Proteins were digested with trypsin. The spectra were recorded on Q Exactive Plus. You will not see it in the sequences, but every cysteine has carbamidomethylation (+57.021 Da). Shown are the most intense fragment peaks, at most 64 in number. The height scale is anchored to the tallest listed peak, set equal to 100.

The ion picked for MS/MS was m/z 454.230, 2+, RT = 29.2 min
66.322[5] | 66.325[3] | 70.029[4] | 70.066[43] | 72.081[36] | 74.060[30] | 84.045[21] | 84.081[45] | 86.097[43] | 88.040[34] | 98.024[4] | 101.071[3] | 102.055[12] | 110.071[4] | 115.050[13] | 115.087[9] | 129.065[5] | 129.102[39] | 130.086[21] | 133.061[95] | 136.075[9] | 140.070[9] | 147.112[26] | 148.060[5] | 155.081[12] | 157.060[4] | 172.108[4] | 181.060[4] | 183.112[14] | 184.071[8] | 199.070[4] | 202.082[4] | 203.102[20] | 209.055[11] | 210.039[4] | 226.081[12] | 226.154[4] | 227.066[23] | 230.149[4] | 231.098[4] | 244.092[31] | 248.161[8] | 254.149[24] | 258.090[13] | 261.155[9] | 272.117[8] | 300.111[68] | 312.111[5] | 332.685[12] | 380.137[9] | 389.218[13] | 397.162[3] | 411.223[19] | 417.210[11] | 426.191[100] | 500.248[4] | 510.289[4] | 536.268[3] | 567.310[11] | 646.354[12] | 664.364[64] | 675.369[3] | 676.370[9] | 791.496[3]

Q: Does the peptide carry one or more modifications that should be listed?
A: None to report.

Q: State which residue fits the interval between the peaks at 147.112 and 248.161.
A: The gap amounts to 101.049; the matching residue is threonine (T) at residue mass 101.048.

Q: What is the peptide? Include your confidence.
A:
  DQPGVYTK [99%]

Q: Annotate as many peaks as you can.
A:
* 147.112 = y1 +K
* 248.161 = y2 +T
* 411.223 = y3 +Y
* 510.289 = y4 +V
* 567.310 = y5 +G
* 664.364 = y6 +P
* 332.685 = y6^2
* 244.092 = b2 +DQ
* 129.102 = y1-H2O
* 130.086 = y1-NH3
* 230.149 = y2-H2O
* 646.354 = y6-H2O
* 226.081 = b2-H2O
* 227.066 = b2-NH3
* 88.040 = a1
* 254.149 = int PGV
* 417.210 = int PGVY
* 70.066 = imm. P
* 72.081 = imm. V
* 74.060 = imm. T
* 84.045 = imm. Q-NH3
* 84.081 = imm. K-NH3
* 101.071 = imm. Q
* 136.075 = imm. Y

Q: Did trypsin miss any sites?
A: None.